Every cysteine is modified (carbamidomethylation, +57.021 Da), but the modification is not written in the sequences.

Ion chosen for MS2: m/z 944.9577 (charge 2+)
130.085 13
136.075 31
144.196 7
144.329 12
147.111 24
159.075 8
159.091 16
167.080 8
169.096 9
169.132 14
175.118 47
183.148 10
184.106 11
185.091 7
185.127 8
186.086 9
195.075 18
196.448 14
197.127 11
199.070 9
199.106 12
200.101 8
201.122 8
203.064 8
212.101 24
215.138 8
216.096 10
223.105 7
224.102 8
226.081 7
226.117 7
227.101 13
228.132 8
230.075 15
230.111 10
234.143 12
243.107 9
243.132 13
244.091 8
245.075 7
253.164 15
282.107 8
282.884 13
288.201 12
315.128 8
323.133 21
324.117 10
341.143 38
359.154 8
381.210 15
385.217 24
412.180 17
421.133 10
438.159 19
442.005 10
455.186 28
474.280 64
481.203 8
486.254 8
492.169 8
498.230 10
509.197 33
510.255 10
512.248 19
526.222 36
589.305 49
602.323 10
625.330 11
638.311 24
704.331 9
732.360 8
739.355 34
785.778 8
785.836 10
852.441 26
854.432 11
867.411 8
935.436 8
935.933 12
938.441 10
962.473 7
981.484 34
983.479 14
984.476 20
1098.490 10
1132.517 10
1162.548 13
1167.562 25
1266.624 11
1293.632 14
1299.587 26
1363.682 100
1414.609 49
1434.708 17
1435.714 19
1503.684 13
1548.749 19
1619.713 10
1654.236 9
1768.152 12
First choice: NPENAPVWEITGAEFSK
Posterior probability: 0.99
Other possibilities: -
Molecular formula: C85H125N21O28
Calculated monoisotopic mass: 1887.9003 Da
Matched intensity: 45%
Backbone bonds with an ion: 14 of 16
Source protein: DNA ligase (LIG3, A0A671V693)
Position in protein: 762-778
Protein's organism: Sparus aurata
Peaks accounted for: [(130.085, "y1-NH3"), (147.111, "y1"), (159.091, "immonium W"), (184.106, "a2"), (195.075, "b2-NH3"), (212.101, "b2"), (230.111, "TGA internal"), (234.143, "y2"), (315.128, "ENA internal"), (323.133, "b3-H2O"), (324.117, "b3-NH3"), (341.143, "b3"), (359.154, "TGAE internal"), (381.210, "y3"), (412.180, "PENA internal"), (438.159, "b4-NH3"), (455.186, "b4"), (498.230, "a5"), (509.197, "b5-NH3"), (510.255, "y4"), (512.248, "PVWE internal"), (526.222, "b5"), (625.330, "PVWEI internal"), (638.311, "y6"), (704.331, "b7-H2O"), (739.355, "y7"), (852.441, "y8"), (981.484, "y9"), (1167.562, "y10"), (1266.624, "y11"), (1363.682, "y12"), (1434.708, "y13"), (1435.714, "y13 iso1"), (1548.749, "y14")]

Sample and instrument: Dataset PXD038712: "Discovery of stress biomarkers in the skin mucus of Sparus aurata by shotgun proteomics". Organism(s): Sparus aurata. Conditions of this sample: material: skin mucus; treatment: repeated net-handling. Digestion was done with trypsin. Data were collected on Q Exactive.